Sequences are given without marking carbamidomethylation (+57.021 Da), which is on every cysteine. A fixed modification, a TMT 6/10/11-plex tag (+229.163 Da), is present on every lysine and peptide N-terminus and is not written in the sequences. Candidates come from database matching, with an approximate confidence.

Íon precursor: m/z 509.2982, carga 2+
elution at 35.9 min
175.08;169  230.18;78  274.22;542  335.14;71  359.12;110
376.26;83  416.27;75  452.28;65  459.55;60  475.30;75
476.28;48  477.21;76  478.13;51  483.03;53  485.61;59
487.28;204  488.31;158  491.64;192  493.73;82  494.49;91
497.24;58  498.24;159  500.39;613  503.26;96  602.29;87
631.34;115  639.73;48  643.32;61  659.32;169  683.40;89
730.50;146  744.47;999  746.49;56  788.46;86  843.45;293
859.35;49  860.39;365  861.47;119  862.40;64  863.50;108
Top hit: ETAAGALR (probable)
PTMs: only the fixed ones
Chemical formula: C40[13C]4H77N12[15N]O14
Monoisotopic mass: 1016.5817 Da
Mass error: +0.1 ppm
Bonds covered: 4 of 7
Protein's organism: Homo sapiens
Residues whose order the peaks leave open: E1-A3, G5-A6
Peaks accounted for:
* 175.08 = y1 +R
* 416.27 = y4 +GAL
* 487.28 = y5 +A
* 602.29 = b4
* 730.50 = b6 +GA
* 843.45 = b7 +L
* 503.26 = a3
* 631.34 = a5
* 359.12 = y3 or b1
* 659.32 = y7 or b5
* 500.39 = precursor-H2O++

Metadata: The sample comes from Homo sapiens. Exploratory study of the host proteome in bronchoalveolar lavage fluid supernatant from tuberculosis patients, comparing active pretreatment TB cases with clinically cured patients at the end of standard 6-month therapy (one of whom later relapsed). All ten patient samples were multiplexed in a single TMT 10-plex set and fractionated into 10 fractions before LC-MS. Sample conditions: material: bronchoalveolar lavage fluid supernatant; mixed groups: active TB pretreatment and end of treatment in one TMT set; extract: albumin and IgG depleted, C18 StageTip fractionated peptides; fraction: fraction 2. Protease: trypsin. The peptide ions were fragmented by CID; the mass spectrometer was Orbitrap Fusion Lumos. The fragment scans are low resolution (about ±0.5 m/z).